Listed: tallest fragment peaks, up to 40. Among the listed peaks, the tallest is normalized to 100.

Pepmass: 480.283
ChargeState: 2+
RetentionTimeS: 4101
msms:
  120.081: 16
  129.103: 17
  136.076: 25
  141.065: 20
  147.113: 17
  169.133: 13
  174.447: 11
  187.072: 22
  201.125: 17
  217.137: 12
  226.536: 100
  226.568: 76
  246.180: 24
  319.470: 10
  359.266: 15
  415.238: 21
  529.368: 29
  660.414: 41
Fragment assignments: {"y_6": 660.414, "y_5": 529.368, "y_2": 246.180, "b_2": 187.072, "int IMAV": 415.238, "y_1-H2O": 129.103, "y_1": 147.113, "y_3": 359.266}
First choice: ADIMAVLVK
Probability: 99%
Calculated monoisotopic mass: 958.5521 Da
Explained intensity: 38%
Backbone bonds with an ion: 6 of 8
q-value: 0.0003
Protein match: Cytochrome P450 (FOMPIDRAFT_38782, S8EK59)
Stretches of unproven order: A1-D2, A5-V6

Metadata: Source species: Fomitopsis pinicola. The enzyme used for digestion was trypsin. The mass spectrometer was Orbitrap Exploris 480.